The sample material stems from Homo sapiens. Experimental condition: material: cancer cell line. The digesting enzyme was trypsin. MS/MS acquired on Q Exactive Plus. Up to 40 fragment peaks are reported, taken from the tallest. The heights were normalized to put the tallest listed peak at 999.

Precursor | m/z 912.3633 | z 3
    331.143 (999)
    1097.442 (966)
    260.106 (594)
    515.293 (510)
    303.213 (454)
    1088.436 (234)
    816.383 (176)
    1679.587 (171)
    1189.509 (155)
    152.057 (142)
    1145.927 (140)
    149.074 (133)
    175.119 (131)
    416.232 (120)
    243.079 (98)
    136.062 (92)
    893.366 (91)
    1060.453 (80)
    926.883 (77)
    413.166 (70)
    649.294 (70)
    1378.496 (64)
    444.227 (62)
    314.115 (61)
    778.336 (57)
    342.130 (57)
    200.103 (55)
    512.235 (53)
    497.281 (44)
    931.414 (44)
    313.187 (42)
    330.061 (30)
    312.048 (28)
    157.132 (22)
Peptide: MQAIPEDAVHEDS[Phospho]GDEDGEDPDKR (confidence 90%)
Formula: C106H164N31O50PS
Theoretical neutral mass: 2734.0702 Da
Precursor mass error: -0.8 ppm
Matched intensity: 80%
Bonds covered: 9 of 23
Organism: Homo sapiens
Precursor neutral mass: 2734.068 Da
Interpreted peaks: y1 at 175.119, internal QA at 200.103, b2-NH3 at 243.079, b2 at 260.106, y2 at 303.213, internal QAI at 313.187, b3-NH3 at 314.115, b3 at 331.143, internal PED at 342.130, internal PEDA at 413.166, a4 at 416.232, b4 at 444.227, y4-H2O at 497.281, internal PEDAV at 512.235, y4 at 515.293, internal PEDAVH at 649.294, y7 at 816.383, y17-H3PO4(2+) at 926.883, y8 at 931.414, y9 at 1060.453, y20-H3PO4(2+) at 1097.442, y22-H3PO4(2+) at 1189.509